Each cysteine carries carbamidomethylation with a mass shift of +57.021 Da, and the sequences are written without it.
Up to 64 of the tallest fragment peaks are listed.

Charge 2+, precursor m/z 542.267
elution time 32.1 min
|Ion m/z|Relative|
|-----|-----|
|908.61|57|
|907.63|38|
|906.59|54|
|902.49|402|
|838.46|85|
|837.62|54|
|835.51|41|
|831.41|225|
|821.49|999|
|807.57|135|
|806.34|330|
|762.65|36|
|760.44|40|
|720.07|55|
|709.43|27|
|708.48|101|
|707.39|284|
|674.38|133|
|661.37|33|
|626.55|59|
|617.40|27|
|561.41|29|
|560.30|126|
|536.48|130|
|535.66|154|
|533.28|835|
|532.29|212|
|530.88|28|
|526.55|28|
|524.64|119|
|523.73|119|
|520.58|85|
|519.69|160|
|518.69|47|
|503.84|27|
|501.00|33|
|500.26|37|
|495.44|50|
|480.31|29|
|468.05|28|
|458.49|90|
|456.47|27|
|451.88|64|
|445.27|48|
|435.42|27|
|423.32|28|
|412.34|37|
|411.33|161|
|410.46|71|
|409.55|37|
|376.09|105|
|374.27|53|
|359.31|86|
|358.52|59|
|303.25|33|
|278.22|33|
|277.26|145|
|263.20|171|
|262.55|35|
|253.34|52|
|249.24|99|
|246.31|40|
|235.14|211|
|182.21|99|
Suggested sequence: YVFGGHVAAY, probability 99%
Theoretical neutral mass: 1082.5185 Da; Matched intensity: 48%
Fragment ions:
* 821.49 = y(8)
* 533.28 = parent-H2O²⁺
* 902.49 = b(9)
* 831.41 = b(8)
* 235.14 = y(2)-H2O or a(2)
* 263.20 = b(2)
* 411.33 = y(8)²⁺
* 674.38 = y(7)
* 560.30 = y(5)
* 182.21 = y(1)
* 760.44 = b(7)
* 661.37 = b(6)
* 561.41 = y(5) isotope
* 423.32 = y(4)
* 617.40 = y(6)

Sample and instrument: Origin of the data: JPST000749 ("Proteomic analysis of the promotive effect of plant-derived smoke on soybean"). Experimental condition: organism: Glycine max (soybean). Peptides were produced with trypsin as the protease. These spectra were measured on LTQ Orbitrap. Fragment m/z values are accurate only to about 0.5.